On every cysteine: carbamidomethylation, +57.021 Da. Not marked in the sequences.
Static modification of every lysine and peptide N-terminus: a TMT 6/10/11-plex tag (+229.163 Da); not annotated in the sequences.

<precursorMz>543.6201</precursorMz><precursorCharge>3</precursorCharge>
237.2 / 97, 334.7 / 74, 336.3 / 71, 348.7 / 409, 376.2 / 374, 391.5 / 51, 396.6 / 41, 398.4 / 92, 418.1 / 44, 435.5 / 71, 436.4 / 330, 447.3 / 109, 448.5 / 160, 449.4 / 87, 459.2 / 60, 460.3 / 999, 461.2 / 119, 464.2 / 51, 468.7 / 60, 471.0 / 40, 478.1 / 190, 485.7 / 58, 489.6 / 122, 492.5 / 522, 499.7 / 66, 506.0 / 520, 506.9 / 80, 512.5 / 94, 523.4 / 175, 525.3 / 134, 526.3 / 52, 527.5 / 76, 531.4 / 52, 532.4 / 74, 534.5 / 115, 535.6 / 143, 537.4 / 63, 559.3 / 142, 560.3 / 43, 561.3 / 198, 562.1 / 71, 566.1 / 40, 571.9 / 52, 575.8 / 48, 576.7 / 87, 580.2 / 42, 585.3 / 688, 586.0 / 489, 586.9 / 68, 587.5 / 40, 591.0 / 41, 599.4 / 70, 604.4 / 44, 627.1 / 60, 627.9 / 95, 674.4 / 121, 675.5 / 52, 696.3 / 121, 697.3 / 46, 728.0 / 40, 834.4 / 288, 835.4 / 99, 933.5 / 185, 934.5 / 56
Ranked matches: {"DDVHVCILCLR": "99%"}
Elemental formula: C66[13C]4H118N19[15N]O20S2 | Precursor mass error: +0.5 ppm | Matched intensity: 43% | Bonds covered: 7 of 10 | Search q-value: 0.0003 | Taxon: Homo sapiens | Measured neutral mass: 1627.838 Da
Assignments: b4^2 348.7 | b5^2 398.4 | b2 460.3 | b2 iso1 461.2 | b6^2 478.1 | a3 531.4 | b3 559.3 | b3 iso1 560.3 | y4 561.3 | y9^2 585.3 | y5 674.4 | y5 iso1 675.5 | b4 696.3 | b4 iso1 697.3 | b10^2 728.0 | y6 834.4 | y6 iso1 835.4 | y7 933.5 | y7 iso1 934.5

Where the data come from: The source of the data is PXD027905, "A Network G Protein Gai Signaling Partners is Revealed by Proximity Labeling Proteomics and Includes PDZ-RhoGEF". Taxon: Homo sapiens. Digested with trypsin. Instrument = Orbitrap Fusion; fragmentation = CID. Fragment tolerance: 0.5 m/z.